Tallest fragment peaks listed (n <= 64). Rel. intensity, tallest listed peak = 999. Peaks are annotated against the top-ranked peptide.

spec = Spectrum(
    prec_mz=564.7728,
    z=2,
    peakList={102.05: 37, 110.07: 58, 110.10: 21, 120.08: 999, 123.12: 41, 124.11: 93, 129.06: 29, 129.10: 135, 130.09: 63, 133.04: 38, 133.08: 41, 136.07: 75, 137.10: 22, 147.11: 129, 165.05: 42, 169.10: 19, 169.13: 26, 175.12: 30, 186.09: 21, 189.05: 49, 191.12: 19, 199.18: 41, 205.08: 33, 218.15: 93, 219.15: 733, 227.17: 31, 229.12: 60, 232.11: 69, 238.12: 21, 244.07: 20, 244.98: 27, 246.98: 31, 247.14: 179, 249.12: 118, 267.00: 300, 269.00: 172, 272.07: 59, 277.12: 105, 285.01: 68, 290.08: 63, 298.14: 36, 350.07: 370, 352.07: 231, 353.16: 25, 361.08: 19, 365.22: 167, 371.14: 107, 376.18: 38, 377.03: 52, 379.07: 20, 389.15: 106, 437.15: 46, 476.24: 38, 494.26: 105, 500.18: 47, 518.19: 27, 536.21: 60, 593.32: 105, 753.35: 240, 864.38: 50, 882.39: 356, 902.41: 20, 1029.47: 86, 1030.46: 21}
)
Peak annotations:
  147.11 y1 +K
  218.15 y2 +A
  365.22 y3 +F
  494.26 y4 +E
  593.32 y5 +V
  753.35 y6 +C(cam)
  882.39 y7 +E
  1029.47 y8 +F
  247.14 b2 +VF
  376.18 b3 +E
  536.21 b4 +C(cam)
  129.10 y1-18
  130.09 y1-17
  476.24 y4-18
  864.38 y7-18
  219.15 a2
  229.12 internal-VE
  249.12 internal-FE-28
  272.07 internal-EC(cam)-18
  277.12 internal-FE
  290.08 internal-EC(cam)
  371.14 internal-EC(cam)V-18
  389.15 internal-EC(cam)V
  437.15 internal-FEC(cam)
  518.19 internal-EC(cam)VE
  102.05 imm E
  120.08 imm F
  133.04 imm C(cam)
Sequence: VFEC(cam)VEFAK
Confidence: confident
Lower-ranked matches: none in contention
Modifications: carbamidomethylation on C4
Molecular formula: C52H77N11O15S
Monoisotopic mass: 1127.5321 Da
Precursor mass error: -1.0 ppm
Explained intensity: 66%
Bond coverage: 8 of 8
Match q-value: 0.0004
Neutral mass: 1127.531 Da

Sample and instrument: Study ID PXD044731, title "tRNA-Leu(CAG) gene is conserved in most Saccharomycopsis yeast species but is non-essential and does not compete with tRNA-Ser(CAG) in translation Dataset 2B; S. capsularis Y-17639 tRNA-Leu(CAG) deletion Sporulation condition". Sample species: Saccharomycopsis capsularis. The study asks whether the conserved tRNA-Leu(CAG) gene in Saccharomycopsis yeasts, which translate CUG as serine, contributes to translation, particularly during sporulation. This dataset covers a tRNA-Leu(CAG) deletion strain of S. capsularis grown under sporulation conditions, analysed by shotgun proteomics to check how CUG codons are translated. Sample conditions: strain: NRRL Y-17639; genotype: tRNA-Leu(CAG) deletion; material: cells; treatment: sporulation condition; medium: YM agar; time: 24 days at 25 °C. The digestion used trypsin. The spectra were recorded on Q Exactive. The software merged each recognised isotope cluster into one peak at charge 1.